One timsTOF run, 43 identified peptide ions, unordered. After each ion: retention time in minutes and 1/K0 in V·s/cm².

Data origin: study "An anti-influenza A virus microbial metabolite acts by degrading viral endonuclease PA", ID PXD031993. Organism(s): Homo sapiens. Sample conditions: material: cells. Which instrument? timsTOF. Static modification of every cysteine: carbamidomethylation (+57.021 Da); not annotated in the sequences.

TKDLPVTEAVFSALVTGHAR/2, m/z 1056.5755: 69.1 min, 1/K0 1.247
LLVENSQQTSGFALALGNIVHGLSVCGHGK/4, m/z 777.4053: 81.4 min, 1/K0 1.031
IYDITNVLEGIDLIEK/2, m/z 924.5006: 88.0 min, 1/K0 1.152
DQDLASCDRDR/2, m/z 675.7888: 7.5 min, 1/K0 0.965
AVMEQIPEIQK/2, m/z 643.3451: 39.2 min, 1/K0 0.945
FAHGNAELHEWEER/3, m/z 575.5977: 21.8 min, 1/K0 0.889
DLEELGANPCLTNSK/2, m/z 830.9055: 41.5 min, 1/K0 1.071
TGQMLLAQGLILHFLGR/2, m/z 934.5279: 88.3 min, 1/K0 1.209
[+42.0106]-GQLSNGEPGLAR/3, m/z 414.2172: 18.9 min, 1/K0 0.775
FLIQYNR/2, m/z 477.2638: 37.1 min, 1/K0 0.839
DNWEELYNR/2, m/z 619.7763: 41.7 min, 1/K0 0.924
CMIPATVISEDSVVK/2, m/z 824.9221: 57.6 min, 1/K0 1.081
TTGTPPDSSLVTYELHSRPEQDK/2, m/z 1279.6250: 35.7 min, 1/K0 1.321
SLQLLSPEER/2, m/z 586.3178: 40.8 min, 1/K0 0.925
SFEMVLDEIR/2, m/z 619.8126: 66.4 min, 1/K0 0.937
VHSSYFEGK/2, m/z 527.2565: 10.5 min, 1/K0 0.873
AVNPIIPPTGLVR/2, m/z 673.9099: 57.7 min, 1/K0 0.967
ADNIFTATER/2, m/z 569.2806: 31.2 min, 1/K0 0.888
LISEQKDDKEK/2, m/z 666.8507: 6.6 min, 1/K0 0.996
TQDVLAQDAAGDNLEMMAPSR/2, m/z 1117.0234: 53.4 min, 1/K0 1.243
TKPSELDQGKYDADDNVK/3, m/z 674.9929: 12.4 min, 1/K0 0.894
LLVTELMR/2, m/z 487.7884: 56.7 min, 1/K0 0.853
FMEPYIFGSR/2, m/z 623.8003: 60.2 min, 1/K0 0.917
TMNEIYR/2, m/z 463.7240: 17.1 min, 1/K0 0.815
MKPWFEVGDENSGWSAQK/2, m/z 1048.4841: 53.7 min, 1/K0 1.211
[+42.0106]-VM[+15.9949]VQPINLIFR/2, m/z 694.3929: 69.3 min, 1/K0 0.971
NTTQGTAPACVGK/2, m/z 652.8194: 21.3 min, 1/K0 0.973
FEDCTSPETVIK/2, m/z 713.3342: 31.6 min, 1/K0 0.997
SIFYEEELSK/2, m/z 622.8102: 42.5 min, 1/K0 0.927
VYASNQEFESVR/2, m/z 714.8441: 25.9 min, 1/K0 0.997
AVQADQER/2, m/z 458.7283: 6.9 min, 1/K0 0.825
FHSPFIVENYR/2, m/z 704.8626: 43.3 min, 1/K0 1.014
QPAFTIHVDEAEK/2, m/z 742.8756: 33.4 min, 1/K0 1.045
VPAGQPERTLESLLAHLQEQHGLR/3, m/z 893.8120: 84.6 min, 1/K0 1.137
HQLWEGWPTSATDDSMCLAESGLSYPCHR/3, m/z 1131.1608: 68.3 min, 1/K0 1.230
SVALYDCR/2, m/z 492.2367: 21.2 min, 1/K0 0.842
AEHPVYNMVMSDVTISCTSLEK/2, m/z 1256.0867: 59.7 min, 1/K0 1.336
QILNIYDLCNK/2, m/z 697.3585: 55.7 min, 1/K0 1.002
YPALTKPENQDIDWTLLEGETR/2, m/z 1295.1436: 63.8 min, 1/K0 1.341
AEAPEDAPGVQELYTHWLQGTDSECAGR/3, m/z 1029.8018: 69.3 min, 1/K0 1.109
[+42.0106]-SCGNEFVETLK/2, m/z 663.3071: 50.9 min, 1/K0 0.985
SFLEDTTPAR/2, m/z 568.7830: 29.8 min, 1/K0 0.886
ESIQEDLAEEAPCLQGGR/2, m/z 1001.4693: 52.4 min, 1/K0 1.177